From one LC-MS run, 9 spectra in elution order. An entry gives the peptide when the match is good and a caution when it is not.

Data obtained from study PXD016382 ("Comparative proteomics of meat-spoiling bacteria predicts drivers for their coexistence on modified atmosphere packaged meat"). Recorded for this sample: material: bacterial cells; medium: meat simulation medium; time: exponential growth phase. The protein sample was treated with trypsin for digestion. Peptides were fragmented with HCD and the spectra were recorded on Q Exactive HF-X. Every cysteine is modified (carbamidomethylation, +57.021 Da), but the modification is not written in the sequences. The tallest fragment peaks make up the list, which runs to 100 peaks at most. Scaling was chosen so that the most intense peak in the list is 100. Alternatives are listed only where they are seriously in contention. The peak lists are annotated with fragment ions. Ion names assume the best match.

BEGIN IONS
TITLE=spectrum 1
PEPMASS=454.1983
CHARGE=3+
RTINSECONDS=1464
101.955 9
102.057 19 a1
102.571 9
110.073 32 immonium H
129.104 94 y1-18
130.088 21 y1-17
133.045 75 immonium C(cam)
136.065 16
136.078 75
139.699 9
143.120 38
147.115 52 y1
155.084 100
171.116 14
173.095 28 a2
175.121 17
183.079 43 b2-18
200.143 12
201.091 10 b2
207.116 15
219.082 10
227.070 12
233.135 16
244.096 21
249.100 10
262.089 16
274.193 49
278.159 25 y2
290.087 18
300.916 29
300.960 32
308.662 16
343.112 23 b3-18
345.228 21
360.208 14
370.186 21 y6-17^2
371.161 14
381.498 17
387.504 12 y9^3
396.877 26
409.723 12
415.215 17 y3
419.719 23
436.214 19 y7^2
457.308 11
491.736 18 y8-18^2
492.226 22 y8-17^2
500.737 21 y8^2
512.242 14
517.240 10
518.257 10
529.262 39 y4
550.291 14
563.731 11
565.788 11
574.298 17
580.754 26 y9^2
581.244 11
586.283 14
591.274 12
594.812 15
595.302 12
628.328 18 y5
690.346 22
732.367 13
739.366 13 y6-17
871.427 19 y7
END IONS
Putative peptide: EACEN[Deamidated]QVNHMK - fairly confident; else EACENQ[Deamidated]VNHMK - doubtful
Positional isomers that this scan does not fully resolve.
Formula: C53H85N17O21S2; Monoisotopic mass: 1359.5547 Da; Cleavages seen: 8 of 10

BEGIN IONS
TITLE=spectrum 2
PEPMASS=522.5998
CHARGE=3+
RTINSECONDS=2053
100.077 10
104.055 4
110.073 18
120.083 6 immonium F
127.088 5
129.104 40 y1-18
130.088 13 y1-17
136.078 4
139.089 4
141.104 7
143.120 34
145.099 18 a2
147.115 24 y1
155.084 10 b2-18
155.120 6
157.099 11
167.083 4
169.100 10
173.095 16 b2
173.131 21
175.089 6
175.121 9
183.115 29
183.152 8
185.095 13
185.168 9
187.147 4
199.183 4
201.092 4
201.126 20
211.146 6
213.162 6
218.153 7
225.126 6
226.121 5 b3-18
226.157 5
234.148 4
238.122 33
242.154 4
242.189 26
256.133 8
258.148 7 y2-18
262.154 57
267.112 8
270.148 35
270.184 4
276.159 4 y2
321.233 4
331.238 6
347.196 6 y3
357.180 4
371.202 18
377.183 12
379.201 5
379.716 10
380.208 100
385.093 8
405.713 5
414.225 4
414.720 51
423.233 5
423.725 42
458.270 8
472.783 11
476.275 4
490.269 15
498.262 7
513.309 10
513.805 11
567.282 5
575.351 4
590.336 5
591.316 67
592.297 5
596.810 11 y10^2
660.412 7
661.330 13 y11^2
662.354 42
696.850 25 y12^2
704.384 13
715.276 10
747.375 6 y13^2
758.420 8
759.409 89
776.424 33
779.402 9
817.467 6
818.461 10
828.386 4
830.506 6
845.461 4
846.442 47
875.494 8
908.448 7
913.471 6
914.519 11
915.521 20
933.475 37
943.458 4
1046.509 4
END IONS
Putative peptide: ATAEGERDQFLAEK isolated at M+1 - fairly confident
Formula: C66H105N19O25; Monoisotopic mass: 1563.7529 Da; Cleavages seen: 7 of 13

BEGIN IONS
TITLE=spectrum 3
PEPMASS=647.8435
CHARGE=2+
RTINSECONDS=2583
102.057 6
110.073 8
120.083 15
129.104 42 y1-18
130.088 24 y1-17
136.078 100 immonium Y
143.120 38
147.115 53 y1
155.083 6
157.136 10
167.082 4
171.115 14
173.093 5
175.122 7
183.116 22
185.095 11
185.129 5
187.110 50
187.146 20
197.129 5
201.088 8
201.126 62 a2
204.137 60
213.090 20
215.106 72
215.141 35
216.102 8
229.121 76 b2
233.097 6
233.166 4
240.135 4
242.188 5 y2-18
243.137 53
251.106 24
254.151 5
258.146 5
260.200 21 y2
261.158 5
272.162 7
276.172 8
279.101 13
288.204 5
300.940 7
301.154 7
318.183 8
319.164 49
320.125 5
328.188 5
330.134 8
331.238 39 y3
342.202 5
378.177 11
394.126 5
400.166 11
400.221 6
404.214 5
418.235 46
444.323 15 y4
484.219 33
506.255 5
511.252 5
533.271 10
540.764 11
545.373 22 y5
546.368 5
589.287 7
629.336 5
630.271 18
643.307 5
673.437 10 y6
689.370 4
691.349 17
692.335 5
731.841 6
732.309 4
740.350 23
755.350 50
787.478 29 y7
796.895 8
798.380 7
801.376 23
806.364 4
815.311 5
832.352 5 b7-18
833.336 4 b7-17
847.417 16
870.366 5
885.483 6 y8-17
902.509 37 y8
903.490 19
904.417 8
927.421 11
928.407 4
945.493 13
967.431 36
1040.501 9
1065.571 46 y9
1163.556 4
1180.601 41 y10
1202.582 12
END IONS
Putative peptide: IDYDNQTIALK isolated at M+1 - fairly confident
Formula: C57H92N14O20; Monoisotopic mass: 1292.6612 Da; Cleavages seen: 10 of 10

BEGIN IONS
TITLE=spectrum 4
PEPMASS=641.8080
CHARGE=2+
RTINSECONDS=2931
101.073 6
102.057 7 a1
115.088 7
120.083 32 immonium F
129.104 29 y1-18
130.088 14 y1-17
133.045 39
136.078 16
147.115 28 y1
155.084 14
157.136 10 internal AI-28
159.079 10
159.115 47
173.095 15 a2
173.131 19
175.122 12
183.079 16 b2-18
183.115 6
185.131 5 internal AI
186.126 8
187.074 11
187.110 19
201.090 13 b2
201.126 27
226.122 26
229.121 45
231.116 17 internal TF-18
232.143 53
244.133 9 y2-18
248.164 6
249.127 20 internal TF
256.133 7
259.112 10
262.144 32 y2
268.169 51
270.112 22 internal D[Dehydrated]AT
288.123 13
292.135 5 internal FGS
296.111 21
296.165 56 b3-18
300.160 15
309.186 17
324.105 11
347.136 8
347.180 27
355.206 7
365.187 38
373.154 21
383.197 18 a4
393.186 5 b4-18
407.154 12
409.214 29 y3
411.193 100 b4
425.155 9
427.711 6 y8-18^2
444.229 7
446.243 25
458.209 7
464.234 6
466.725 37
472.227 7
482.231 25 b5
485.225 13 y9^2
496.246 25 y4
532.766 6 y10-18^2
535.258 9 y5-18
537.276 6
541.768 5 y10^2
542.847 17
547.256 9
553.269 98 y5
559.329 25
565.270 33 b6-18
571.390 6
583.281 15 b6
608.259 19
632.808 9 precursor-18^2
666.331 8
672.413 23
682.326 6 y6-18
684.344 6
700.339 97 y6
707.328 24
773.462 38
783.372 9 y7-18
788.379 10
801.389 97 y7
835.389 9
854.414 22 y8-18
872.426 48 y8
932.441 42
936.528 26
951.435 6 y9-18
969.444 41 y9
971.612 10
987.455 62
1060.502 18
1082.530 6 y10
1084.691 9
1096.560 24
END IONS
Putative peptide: EAID[Dehydrated]ATFGSFDK - fairly confident
Formula: C58H83N13O20; Monoisotopic mass: 1281.5877 Da; Cleavages seen: 10 of 11

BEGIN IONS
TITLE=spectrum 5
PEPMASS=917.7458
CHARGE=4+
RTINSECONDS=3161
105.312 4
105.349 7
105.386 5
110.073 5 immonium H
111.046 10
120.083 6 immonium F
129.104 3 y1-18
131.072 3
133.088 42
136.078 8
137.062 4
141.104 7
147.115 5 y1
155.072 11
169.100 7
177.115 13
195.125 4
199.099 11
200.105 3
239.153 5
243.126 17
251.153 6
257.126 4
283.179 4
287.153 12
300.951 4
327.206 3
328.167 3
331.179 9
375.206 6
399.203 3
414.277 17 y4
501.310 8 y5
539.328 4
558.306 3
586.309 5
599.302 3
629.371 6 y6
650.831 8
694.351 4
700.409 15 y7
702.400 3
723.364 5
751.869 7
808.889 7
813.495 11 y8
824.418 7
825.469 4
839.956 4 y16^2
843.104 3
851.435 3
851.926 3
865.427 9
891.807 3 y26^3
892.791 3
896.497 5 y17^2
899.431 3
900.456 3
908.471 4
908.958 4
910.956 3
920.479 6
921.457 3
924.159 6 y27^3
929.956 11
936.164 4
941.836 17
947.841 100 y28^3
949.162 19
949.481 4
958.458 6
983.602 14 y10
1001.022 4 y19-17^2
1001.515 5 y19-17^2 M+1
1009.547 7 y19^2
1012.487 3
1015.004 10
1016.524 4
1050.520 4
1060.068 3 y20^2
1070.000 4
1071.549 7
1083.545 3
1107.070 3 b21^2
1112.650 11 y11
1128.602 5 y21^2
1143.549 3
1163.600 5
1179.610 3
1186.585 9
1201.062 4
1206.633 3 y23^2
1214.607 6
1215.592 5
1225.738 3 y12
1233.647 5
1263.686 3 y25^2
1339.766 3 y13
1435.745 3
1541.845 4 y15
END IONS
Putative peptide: NMPITIRAPFGGGVHTPELHSDNLEGLIAQSPGIK isolated at M+1 - fairly confident
Formula: C162H260N46O49S; Monoisotopic mass: 3665.8988 Da; Cleavages seen: 22 of 34

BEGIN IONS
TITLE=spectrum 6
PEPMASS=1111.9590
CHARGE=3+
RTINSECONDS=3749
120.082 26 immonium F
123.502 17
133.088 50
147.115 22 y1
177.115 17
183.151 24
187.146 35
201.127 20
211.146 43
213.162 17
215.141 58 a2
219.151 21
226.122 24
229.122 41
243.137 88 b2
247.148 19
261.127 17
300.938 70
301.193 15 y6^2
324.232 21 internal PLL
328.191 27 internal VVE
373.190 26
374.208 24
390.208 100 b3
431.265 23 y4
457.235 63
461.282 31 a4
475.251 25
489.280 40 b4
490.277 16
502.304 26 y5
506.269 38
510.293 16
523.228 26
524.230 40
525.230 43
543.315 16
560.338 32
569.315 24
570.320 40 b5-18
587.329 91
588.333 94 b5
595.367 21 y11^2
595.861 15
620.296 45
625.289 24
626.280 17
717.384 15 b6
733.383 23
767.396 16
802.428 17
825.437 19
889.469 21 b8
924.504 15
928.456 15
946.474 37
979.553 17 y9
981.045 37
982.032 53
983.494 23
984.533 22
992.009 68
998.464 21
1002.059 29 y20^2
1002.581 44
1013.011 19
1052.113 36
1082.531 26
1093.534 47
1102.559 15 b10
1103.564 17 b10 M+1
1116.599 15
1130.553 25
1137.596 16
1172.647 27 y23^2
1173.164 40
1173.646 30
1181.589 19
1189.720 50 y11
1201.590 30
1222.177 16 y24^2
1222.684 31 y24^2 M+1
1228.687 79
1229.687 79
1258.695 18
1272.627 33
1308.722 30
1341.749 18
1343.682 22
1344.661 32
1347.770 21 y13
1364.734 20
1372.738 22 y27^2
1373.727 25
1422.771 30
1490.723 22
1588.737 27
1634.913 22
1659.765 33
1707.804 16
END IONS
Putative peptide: LEFVVETAVNQVGVNVNTASAPLLQHVAGLNK isolated at M+2 - fairly confident; else LEFVVETAVN[Deamidated]QVGVNVNTASAPLLQHVAGLNK isolated at M+1 - doubtful
A deamidated peptide is hard to tell from a heavier isotope of the unmodified one.
Formula: C148H243N41O46; Monoisotopic mass: 3330.7936 Da; Cleavages seen: 16 of 31

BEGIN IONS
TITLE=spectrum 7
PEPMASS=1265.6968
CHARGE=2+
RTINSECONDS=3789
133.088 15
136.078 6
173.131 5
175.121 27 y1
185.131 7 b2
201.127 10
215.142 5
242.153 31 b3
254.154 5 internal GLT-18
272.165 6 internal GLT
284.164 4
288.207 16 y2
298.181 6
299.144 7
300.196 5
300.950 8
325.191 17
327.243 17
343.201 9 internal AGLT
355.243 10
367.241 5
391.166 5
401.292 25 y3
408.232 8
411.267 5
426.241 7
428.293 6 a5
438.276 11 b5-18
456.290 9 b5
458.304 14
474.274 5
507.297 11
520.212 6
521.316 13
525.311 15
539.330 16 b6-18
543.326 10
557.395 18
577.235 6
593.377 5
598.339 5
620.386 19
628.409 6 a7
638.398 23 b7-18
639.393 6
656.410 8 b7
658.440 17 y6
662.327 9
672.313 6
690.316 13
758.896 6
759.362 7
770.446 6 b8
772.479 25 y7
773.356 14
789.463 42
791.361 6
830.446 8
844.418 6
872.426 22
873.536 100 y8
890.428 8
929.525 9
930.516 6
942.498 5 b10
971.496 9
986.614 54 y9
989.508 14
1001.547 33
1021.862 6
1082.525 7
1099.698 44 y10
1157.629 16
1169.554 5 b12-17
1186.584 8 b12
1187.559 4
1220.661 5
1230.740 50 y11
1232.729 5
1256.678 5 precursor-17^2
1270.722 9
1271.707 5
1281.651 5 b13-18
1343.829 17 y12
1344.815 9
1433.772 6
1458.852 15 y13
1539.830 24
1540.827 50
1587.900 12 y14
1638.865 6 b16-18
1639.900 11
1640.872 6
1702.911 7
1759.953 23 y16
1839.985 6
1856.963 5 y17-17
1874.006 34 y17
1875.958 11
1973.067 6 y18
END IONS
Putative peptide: LAGLTTVNGDEDIMLITNTGVIIR isolated at M+1 - confident
Formula: C109H189N29O37S; Monoisotopic mass: 2528.3520 Da; Cleavages seen: 18 of 23

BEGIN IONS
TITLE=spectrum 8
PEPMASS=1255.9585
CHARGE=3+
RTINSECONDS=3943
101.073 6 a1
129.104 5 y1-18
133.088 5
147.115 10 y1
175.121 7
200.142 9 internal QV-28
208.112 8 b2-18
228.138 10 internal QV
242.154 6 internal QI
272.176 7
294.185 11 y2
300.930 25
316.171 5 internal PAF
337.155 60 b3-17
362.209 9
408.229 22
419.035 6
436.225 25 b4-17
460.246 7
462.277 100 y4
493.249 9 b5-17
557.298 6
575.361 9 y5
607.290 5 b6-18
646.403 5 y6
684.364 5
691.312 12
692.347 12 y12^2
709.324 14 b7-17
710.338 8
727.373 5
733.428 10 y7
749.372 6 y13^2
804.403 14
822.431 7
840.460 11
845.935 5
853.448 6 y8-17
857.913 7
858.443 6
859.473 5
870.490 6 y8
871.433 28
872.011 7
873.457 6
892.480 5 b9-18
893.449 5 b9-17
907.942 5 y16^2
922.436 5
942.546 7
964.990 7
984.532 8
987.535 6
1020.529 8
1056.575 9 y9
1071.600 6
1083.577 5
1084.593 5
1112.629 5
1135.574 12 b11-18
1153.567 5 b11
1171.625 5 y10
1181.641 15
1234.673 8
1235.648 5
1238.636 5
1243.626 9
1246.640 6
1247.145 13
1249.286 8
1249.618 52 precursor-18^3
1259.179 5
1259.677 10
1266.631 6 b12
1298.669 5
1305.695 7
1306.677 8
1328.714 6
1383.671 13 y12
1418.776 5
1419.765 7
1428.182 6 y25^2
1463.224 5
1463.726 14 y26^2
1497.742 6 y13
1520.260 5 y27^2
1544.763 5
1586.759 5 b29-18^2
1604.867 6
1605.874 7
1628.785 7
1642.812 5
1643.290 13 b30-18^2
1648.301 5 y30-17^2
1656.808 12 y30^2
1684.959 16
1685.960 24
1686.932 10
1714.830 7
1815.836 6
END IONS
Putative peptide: QPQVGDTIADQIAEQ[Deamidated]LELTSENPDDWHSAIPAFK isolated at M+1 - tentative; else QPQVGDTIADQIAEQLELTSEN[Deamidated]PDDWHSAIPAFK isolated at M+1 - doubtful; else QPQVGDTIADQ[Deamidated]IAEQLELTSENPDDWHSAIPAFK isolated at M+1 - doubtful; else QPQVGDTIADQIAEQLELTSENPDDWHSAIPAFK isolated at M+2 - doubtful
A deamidated peptide is hard to tell from a heavier isotope of the unmodified one.

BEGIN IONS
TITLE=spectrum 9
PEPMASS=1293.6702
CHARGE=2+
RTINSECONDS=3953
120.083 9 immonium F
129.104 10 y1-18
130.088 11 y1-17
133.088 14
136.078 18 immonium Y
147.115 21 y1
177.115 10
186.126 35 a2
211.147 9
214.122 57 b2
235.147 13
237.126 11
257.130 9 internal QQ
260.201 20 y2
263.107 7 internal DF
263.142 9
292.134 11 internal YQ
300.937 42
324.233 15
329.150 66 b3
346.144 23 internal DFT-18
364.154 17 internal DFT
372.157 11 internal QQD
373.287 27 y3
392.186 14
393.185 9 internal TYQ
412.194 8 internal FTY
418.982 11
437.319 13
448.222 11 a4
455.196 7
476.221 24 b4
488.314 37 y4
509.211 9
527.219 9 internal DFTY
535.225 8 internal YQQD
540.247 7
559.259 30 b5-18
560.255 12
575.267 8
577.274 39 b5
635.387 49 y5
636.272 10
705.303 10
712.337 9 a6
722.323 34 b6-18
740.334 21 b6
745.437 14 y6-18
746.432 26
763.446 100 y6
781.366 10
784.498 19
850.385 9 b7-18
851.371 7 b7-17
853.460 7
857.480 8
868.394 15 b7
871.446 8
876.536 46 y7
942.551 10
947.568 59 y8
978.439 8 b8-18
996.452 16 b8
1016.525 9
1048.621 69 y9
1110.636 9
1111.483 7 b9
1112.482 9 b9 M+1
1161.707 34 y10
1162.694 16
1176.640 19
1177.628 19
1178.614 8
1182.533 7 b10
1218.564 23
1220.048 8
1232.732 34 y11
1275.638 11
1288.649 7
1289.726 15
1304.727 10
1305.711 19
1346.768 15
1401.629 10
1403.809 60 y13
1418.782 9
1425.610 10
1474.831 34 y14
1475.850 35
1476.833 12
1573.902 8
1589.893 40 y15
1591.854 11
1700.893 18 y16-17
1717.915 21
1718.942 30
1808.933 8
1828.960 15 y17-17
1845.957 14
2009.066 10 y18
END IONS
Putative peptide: NVDFTYQQDAGNALTAIQFDLLK isolated at M+1 - confident
Formula: C116H177N29O38; Monoisotopic mass: 2584.2809 Da; Cleavages seen: 20 of 22